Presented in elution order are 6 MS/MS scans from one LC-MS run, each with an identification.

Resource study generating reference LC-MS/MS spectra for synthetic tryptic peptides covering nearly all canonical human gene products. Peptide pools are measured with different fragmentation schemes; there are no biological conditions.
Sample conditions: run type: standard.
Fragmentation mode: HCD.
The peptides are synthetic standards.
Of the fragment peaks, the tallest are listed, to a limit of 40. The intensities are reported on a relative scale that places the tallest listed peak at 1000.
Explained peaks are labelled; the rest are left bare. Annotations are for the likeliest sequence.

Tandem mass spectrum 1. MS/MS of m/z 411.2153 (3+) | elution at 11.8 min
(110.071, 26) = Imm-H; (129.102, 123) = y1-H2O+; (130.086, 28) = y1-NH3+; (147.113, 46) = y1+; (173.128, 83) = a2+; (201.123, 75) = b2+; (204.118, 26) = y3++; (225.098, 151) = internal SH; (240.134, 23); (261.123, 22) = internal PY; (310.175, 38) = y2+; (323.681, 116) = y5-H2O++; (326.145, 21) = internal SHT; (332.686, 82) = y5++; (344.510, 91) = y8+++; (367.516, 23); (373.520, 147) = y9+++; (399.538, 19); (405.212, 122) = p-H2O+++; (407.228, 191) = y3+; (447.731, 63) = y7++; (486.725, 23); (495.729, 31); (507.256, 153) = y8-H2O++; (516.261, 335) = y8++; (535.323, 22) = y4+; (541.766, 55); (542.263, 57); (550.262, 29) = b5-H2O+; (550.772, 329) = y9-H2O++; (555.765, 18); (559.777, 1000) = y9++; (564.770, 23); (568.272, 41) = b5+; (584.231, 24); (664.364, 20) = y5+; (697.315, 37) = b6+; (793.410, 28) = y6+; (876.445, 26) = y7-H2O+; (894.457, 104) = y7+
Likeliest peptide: ISHTEEKPYK, probability 99%
Modified residues: none
Monoisotopic mass: 1230.6245 Da
Precursor mass error: -0.3 ppm
Explained intensity: 92%
Precursor neutral mass: 1230.624 Da

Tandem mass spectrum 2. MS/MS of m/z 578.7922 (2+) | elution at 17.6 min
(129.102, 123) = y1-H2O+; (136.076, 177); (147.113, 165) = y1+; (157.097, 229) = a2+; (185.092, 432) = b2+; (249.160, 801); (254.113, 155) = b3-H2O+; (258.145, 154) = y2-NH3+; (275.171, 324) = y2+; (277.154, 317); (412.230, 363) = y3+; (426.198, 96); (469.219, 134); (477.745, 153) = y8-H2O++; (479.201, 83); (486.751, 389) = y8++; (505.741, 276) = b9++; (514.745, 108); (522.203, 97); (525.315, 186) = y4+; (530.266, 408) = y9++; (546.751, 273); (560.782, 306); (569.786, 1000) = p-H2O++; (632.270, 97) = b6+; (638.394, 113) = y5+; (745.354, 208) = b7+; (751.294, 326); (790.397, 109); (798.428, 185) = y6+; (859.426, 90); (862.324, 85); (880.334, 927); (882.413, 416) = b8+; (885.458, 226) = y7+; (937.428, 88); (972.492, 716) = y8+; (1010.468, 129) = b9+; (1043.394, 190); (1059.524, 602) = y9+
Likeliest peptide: PSSSC[Carbamidomethyl]LLHQK, probability 99%
Modified residues: carbamidomethylation on C5
Monoisotopic mass: 1155.5706 Da
Precursor mass error: -0.7 ppm
Explained intensity: 63%
Precursor neutral mass: 1155.570 Da

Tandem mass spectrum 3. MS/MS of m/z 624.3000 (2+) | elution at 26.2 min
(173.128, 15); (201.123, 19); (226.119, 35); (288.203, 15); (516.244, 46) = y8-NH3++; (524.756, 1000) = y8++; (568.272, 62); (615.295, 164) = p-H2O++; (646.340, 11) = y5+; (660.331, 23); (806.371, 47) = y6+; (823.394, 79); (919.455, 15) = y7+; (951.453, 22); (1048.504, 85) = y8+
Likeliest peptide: QAEIC[Carbamidomethyl]QLEEK, probability 90%
Modified residues: carbamidomethylation on C5
Monoisotopic mass: 1246.5864 Da
Precursor mass error: -0.7 ppm
Explained intensity: 84%
Precursor neutral mass: 1246.585 Da

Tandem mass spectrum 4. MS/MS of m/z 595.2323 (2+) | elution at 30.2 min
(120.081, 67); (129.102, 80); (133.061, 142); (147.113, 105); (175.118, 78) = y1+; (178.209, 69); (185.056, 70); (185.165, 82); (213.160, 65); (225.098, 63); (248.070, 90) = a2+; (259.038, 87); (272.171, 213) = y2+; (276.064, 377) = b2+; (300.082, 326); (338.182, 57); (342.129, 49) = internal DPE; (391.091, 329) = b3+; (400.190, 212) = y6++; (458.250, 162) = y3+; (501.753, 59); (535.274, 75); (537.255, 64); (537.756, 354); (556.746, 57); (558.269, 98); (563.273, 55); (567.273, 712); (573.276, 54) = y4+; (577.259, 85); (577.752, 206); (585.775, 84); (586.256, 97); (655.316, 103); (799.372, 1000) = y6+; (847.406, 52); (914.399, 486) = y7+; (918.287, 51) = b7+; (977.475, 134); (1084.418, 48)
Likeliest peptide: DC[Carbamidomethyl]DPEDWPR, probability 99%
Modified residues: carbamidomethylation on C2
Monoisotopic mass: 1188.4506 Da
Precursor mass error: -0.5 ppm
Explained intensity: 47%
Precursor neutral mass: 1188.450 Da

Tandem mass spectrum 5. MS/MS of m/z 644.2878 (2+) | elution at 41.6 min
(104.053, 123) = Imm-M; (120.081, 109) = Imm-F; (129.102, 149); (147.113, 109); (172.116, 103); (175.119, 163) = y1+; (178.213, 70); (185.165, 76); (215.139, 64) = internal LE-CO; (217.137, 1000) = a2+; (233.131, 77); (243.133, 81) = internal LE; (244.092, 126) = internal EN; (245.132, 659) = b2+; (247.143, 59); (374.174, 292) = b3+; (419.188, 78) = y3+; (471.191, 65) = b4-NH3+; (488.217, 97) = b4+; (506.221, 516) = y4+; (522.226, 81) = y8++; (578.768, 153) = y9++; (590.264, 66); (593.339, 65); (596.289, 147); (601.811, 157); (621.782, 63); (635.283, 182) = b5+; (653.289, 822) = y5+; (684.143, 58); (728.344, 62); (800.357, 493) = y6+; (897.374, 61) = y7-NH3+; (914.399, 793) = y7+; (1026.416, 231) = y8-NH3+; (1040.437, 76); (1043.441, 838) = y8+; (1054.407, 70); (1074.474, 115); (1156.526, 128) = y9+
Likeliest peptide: MLENFFSEDR, probability 99%
Modified residues: none
Monoisotopic mass: 1286.5601 Da
Precursor mass error: +0.7 ppm
Explained intensity: 82%
Precursor neutral mass: 1286.561 Da

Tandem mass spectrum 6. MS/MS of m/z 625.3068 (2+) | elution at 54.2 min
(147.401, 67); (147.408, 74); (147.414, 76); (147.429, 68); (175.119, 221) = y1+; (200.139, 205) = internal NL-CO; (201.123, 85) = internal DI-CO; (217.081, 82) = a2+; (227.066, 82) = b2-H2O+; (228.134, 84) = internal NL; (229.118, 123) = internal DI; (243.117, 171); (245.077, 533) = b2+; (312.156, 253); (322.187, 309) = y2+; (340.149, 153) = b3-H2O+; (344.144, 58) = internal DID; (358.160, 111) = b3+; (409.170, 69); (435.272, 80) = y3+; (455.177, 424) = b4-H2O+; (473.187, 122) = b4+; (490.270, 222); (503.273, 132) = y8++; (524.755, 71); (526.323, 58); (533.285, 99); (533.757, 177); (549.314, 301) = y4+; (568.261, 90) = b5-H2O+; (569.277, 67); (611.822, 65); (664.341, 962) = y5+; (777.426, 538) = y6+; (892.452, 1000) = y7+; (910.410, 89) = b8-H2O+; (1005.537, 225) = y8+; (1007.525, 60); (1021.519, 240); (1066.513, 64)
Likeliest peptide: EDIDLDNLFR, probability 99%
Modified residues: none
Monoisotopic mass: 1248.5986 Da
Precursor mass error: +0.3 ppm
Explained intensity: 76%
Precursor neutral mass: 1248.599 Da